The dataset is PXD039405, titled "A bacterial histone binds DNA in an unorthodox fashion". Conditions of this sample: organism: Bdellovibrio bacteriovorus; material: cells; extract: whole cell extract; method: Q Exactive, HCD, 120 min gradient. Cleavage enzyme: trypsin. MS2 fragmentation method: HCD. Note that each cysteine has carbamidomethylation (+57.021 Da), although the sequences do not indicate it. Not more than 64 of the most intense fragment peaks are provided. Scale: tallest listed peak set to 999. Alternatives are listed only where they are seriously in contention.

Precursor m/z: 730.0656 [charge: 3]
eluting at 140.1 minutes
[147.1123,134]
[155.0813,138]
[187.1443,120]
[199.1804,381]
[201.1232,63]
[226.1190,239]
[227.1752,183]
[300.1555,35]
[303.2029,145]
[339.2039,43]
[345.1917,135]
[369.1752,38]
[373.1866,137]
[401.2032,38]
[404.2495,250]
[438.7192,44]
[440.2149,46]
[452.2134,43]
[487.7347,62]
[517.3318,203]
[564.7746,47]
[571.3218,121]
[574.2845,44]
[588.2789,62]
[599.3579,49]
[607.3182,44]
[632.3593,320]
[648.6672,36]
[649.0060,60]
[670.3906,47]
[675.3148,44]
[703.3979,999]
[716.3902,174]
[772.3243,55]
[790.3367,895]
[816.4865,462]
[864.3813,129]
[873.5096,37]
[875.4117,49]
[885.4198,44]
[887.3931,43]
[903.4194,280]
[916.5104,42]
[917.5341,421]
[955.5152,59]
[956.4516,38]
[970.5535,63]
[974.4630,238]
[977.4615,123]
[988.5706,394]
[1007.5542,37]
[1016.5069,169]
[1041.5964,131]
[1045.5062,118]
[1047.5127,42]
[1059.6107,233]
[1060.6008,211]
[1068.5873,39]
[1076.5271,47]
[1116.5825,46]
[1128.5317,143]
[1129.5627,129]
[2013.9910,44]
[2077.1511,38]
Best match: LLPGAFSQSDIAATLADITGVK
Certainty: 99%
Other possibilities: nothing close
Modifications: none
Elemental formula: C98H162N24O32
Monoisotopic mass: 2187.1787 Da
Mass error: -1.7 ppm
Matched intensity: 56%
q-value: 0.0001
Source protein: Phosphoglycerol transferase (Bd1670, Q6MMG1)
Organism: Bdellovibrio bacteriovorus
Residues whose order the peaks leave open: P3-F6, S7-D10, G20-V21
Peak identities: 147.11: y1, 155.08: internal PG, 199.18: a2, 226.12: internal PGA, 227.18: b2, 300.16: internal DIA, 303.20: y3, 339.20: internal LPGA, 373.19: internal PGAF, 401.20: internal TLAD, 404.25: y4, 517.33: y5, 588.28: internal PGAFSQ, 599.36: b6, 632.36: y6, 703.40: y7, 816.49: y8, 917.53: y9, 970.55: y10-H2O, 988.57: y10, 1016.51: b10, 1041.60: y11-H2O, 1059.61: y11